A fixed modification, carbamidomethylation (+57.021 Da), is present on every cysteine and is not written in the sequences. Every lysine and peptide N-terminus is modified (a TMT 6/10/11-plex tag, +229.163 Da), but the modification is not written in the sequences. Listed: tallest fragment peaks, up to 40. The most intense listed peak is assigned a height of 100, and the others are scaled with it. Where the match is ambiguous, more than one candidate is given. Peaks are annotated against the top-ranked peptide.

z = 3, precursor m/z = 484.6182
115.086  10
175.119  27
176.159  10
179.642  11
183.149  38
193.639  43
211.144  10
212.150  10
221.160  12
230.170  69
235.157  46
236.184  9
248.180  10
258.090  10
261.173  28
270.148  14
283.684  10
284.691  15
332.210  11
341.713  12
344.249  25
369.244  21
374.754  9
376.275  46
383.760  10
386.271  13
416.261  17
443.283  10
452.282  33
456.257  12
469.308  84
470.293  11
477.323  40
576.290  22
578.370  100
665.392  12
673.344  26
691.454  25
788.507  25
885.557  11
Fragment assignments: 183.149 is int PI-CO, 193.639 is b1++, 211.144 is int PI, 230.170 is whole tag, 235.157 is b2-H3PO4++, 283.684 is b3-H3PO4++, 332.210 is b4-H3PO4++, 376.275 is y1, 386.271 is b1, 443.283 is y6++, 469.308 is b2-H3PO4, 477.323 is y2, 578.370 is y3, 691.454 is y4, 788.507 is y5, 885.557 is y6
Candidate sequences:
* RT[Phospho]PPITTK (very high, 99%)
PTMs: phosphorylation on T2
Share of listed intensity explained: 61%
Bond coverage: 7 of 7
Termini: one end was not made by the enzyme

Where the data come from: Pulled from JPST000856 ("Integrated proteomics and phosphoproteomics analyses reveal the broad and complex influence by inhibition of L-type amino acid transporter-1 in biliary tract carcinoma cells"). Organism: Homo sapiens. Experimental condition: strain: KKU-100; material: biliary tract cancer cells; extract: IMAC phosphopeptide enrichment. Digest: trypsin. The mass spectrometer used for acquisition was Q Exactive.